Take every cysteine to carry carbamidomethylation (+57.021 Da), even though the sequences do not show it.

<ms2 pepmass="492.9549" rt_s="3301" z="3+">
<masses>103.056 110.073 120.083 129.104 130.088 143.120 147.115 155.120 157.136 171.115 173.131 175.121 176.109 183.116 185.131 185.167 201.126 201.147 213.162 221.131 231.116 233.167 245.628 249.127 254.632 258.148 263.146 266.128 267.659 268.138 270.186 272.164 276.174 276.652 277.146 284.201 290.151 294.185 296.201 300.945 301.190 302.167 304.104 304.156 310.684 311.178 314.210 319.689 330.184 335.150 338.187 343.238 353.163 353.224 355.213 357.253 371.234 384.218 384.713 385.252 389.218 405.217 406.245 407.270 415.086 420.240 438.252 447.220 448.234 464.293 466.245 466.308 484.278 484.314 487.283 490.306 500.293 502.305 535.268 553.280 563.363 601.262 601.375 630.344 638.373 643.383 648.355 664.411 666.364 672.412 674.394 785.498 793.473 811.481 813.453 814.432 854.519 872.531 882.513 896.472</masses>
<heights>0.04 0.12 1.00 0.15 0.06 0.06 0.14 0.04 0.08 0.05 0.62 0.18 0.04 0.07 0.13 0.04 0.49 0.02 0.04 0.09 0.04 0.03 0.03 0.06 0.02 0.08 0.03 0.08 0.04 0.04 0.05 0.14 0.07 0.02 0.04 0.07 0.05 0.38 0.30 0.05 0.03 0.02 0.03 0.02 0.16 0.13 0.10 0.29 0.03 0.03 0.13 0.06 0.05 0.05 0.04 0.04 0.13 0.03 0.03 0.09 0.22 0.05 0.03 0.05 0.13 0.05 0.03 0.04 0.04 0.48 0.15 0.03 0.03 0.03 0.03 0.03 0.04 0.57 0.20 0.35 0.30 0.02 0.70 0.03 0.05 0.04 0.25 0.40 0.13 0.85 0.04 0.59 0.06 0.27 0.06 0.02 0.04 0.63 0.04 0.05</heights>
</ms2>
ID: SIHQSIFTVGIFK
How sure: 0.90
Modifications: none | Chemical formula: C70H109N17O18 | Calculated mass: 1475.8136 Da | Precursor error: +19.8 ppm | Explained intensity: 50% | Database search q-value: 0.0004 | Organism: Carnobacterium maltaromaticum | Measured neutral mass: 1475.843 Da
Peak annotations:
- y1, 147.115
- y2, 294.185
- y3, 407.270
- y4, 464.293
- y5, 563.363
- y6, 664.411
- y7, 811.481
- y7^2, 406.245
- b2, 201.126
- b3, 338.187
- b4, 466.245
- b5, 553.280
- b5^2, 277.146
- b6, 666.364
- y1-18, 129.104
- y1-17, 130.088
- y2-18, 276.174
- y7-18, 793.473
- b2-18, 183.116
- b4-18, 448.234
- b5-18, 535.268
- b5-18^2, 268.138
- b6-18, 648.355
- b8-18, 896.472
- a2, 173.131
- a4, 438.252
- a6, 638.373
- GI-28 internal, 143.120
- GI internal, 171.115
- FT-28 internal, 221.131
- FT-18 internal, 231.116
- FT internal, 249.127
- TVG internal, 258.148
- HQ internal, 266.128
- VGI internal, 270.186
- HQS-18 internal, 335.150
- HQS internal, 353.163
- TVGI internal, 371.234
- FTVG internal, 405.217
- Imm-H, 110.073
- Imm-F, 120.083
Likely interfering peptide: ISLAVLVDR, charge 2, m/z 493.31; its peaks: y1 175.121, y2 290.151, b3 314.210, b4 385.252, y3 389.218, y4 502.305, y5 601.375, y6 672.412, y7 785.498, y8 872.531

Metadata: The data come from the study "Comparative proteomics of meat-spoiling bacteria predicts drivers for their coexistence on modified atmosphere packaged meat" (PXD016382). Sample details: material: bacterial cells; medium: meat simulation medium; time: exponential growth phase. Peptides were produced with trypsin as the protease. The peptide ions were fragmented by HCD; the mass spectrometer was Q Exactive HF-X.